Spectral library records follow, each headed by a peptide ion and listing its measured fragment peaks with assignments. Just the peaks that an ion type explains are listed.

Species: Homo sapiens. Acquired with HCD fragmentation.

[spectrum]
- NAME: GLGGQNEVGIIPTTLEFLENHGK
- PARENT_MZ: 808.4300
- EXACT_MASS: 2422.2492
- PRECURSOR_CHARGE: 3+
    110.0735[12] <Imm-H>
    120.0826[30] <Imm-F>
    129.1041[16] <y1-H2O>
    130.0880[8] <y1-NH3>
    143.1199[28] <a2>
    147.1151[10] <y1>
    171.1151[30] <b2>
    181.0991[10] <int PT-H2O>
    199.1101[16] <int PT>
    215.1423[9] <int TL>
    229.1213[10] <int EV>
    243.1115[12] <int QN>
    243.1375[11] <int LE>
    244.0954[12] <int NE>
    270.1848[21] <int VGI>
    282.1488[20] <int PTT-H2O>
    300.1601[8] <int PTT>
    341.1957[17] <y3>
    343.1654[5] <int NEV>
    400.1867[9] <int NEVG>
    455.2426[18] <y4>
    510.2397[12] <b6-NH3>
    542.2884[13] <int PTTLE>
    584.2847[20] <y5>
    639.2797[13] <b7-NH3>
    656.3082[9] <b7>
    684.3579[5] <y12-H2O++>
    693.3627[31] <y12++>
    697.3748[24] <y6>
    737.3712[5] <b8-H2O>
    738.3571[13] <b8-NH3>
    755.3809[12] <b8>
    795.3818[5] <b9-NH3>
    812.4015[13] <b9>
    844.4422[37] <y7>
    907.4756[16] <b10-H2O>
    925.4937[21] <b10>
    956.4543[9] <y8-NH3>
    973.4889[42] <y8>
    1021.5505[11] <b11-NH3>
    1038.5686[20] <b11>
    1086.5793[15] <y9>
    1187.6229[17] <y10>
    1288.6763[13] <y11>
    1367.7074[11] <y12-H2O>
    1368.6906[16] <y12-NH3>
    1385.7236[100] <y12>
    1498.8132[14] <y13>
Reliability: secure, 99%

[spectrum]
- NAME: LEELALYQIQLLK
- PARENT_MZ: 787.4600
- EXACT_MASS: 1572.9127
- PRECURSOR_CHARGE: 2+
    129.1017[23] <y1-H2O>
    130.0861[6] <y1-NH3>
    136.0750[9] <Imm-Y>
    147.1120[16] <y1>
    185.1270[5] <int LA>
    215.1386[65] <a2>
    242.1502[5] <int QI>
    243.1334[86] <b2>
    259.0906[17] <int EE>
    260.1970[6] <y2>
    292.1262[6] <int YQ>
    314.1676[16] <int ELA>
    344.1812[5] <a3>
    354.1645[19] <b3-H2O>
    355.2345[6] <int IQL>
    372.1758[79] <b3>
    373.2780[15] <y3>
    443.2101[22] <int EELA>
    484.3128[5] <y4-NH3>
    485.2559[5] <b4>
    501.3381[23] <y4>
    528.3026[5] <a5>
    538.2850[5] <b5-H2O>
    556.2943[23] <b5>
    614.4230[26] <y5>
    725.4516[6] <y6-NH3>
    742.4766[21] <y6>
    905.5434[100] <y7>
    1018.6274[79] <y8>
    1089.6677[93] <y9>
    1202.7452[23] <y10>
    1331.7737[22] <y11>
Reliability: secure, 99%